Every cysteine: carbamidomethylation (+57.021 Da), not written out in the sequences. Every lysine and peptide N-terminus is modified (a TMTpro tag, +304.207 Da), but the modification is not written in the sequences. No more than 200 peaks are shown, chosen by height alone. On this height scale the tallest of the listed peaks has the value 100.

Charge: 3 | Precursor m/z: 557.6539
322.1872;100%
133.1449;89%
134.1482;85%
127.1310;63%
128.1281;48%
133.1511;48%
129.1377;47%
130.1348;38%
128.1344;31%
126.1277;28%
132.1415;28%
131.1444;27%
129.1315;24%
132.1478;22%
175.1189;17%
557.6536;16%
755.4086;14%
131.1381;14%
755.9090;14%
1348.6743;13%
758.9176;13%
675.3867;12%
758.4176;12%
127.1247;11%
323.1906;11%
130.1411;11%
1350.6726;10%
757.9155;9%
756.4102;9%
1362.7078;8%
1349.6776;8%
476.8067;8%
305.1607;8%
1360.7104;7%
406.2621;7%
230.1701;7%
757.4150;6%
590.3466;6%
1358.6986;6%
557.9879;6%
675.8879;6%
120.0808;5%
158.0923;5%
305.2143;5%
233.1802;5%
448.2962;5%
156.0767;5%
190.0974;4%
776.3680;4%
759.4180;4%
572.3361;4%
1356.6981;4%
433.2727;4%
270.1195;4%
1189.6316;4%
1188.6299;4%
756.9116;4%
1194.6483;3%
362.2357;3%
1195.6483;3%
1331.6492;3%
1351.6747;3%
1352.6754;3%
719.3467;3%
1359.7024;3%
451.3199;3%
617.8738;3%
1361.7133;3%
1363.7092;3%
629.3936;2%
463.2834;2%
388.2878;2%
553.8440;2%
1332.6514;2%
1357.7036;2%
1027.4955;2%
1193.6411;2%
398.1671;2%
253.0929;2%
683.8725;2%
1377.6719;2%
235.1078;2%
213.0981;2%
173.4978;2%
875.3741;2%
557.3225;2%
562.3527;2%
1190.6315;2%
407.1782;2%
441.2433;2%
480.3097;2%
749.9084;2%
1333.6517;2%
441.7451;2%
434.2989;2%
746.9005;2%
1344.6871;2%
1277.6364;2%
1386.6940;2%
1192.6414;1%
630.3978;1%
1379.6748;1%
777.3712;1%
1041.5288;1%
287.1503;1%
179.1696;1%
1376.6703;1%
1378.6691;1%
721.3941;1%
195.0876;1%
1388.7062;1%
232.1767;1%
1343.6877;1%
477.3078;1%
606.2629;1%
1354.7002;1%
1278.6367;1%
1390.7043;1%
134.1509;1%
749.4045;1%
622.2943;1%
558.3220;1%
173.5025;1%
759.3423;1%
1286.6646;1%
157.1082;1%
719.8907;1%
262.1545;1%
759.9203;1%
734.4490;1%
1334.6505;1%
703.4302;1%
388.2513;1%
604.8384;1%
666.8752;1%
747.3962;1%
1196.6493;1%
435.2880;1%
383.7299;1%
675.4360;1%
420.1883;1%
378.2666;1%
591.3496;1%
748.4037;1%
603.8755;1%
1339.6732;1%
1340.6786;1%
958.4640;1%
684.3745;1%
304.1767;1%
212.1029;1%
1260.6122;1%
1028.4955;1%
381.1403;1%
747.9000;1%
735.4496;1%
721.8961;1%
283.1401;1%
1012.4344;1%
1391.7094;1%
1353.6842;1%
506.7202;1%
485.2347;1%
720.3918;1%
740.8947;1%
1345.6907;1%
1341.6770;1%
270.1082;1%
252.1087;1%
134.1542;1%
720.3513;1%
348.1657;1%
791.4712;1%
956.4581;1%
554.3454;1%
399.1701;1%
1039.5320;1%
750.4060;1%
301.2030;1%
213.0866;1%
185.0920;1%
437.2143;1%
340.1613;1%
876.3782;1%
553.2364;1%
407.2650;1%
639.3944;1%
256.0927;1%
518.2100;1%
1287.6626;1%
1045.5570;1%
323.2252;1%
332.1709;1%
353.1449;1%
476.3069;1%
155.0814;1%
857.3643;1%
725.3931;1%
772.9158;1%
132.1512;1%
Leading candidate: GTKGPGQDFR
Certainty: secure, 99%
PTMs: only the fixed ones
Calculated mass: 1669.9397 Da
Error: +0.1 ppm
Explained intensity: 71%
Bonds covered: 9 of 9
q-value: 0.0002
Protein: Prostaglandin-H2 D-isomerase (Ptgds, P22057)
Protein positions: 135-144
Species: Rattus norvegicus
Precursor neutral mass: 1669.940 Da
Residues the ladder does not order: none
Ions assigned:
mz,ion
120.0808,immonium F
126.1277,reporter
127.1247,reporter
127.1310,reporter
128.1281,reporter
128.1344,reporter
129.1315,reporter
129.1377,reporter
130.1348,reporter
130.1411,reporter
131.1381,reporter
131.1444,reporter
132.1415,reporter
132.1478,reporter
132.1512,reporter
133.1449,reporter
133.1511,reporter
134.1482,reporter
134.1509,reporter
134.1542,reporter
155.0814,internal-GP
157.1082,y1-H2O
158.0923,y1-NH3
175.1189,y1
212.1029,internal-GPG
283.1401,y4++
304.1767,y2-H2O
305.1607,y2-NH3
305.2143,tag ion
322.1872,y2
323.1906,y2 13C
340.1613,internal-GPGQ
362.2357,b1
398.1671,internal-PGQD
399.1701,internal-PGQD 13C
420.1883,y3-NH3
435.2880,a2
437.2143,y3
448.2962,b3++
463.2834,b2
476.8067,b4++
477.3078,b4++ 13C
553.8440,b6++
554.3454,b6++ 13C
557.6536,parent+++
557.9879,parent+++ 13C
558.3220,parent+++ 13C2
604.8384,y8++
617.8738,b7++
622.2943,y5
666.8752,b8-NH3++
675.3867,b8++
675.8879,b8++ 13C
719.3467,y6
720.3513,y6 13C
759.3423,y7-NH3
776.3680,y7
777.3712,y7 13C

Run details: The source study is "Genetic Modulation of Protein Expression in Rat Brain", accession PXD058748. Sample species: Rattus norvegicus. The sample: material: whole brain. Digested with trypsin. Mass spectrometer: Orbitrap Fusion. Fragmentation method: HCD.